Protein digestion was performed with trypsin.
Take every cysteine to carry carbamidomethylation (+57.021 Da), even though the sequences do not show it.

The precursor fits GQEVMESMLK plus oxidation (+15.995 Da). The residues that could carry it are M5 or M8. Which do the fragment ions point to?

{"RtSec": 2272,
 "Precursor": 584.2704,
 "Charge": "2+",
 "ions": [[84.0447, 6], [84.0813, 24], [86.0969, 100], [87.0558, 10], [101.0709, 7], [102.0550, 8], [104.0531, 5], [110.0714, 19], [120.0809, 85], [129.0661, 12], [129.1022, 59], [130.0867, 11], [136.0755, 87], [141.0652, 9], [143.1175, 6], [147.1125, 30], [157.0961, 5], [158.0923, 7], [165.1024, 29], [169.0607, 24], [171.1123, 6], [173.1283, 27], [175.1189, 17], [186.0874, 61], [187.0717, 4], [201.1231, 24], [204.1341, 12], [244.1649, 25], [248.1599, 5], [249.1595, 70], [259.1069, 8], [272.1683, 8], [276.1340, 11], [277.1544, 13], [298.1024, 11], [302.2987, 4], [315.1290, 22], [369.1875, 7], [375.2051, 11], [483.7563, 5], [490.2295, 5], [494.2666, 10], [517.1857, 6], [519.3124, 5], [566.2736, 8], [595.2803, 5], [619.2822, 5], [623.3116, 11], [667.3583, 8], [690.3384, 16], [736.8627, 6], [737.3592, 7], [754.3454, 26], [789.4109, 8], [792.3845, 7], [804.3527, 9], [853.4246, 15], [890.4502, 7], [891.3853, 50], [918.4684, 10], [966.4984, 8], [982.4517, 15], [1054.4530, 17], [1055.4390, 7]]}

M8 fits y4 at 494.2666 and y5 at 623.3116; the alternative, M5, fails to. The site is M8: GQEVMESM(+15.99)LK.

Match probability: 98%
Explained peaks:
147.1125: y1
494.2666: y4
623.3116: y5
754.3454: y6
853.4246: y7
982.4517: y8
186.0874: b2
315.1290: b3
129.1022: y1-H2O
130.0867: y1-NH3
169.0607: b2-NH3
298.1024: b3-NH3
158.0923: a2
84.0447: Imm-E-H2O
84.0813: Imm-K-NH3
86.0969: Imm-L/I
101.0709: Imm-Q
102.0550: Imm-E
104.0531: Imm-M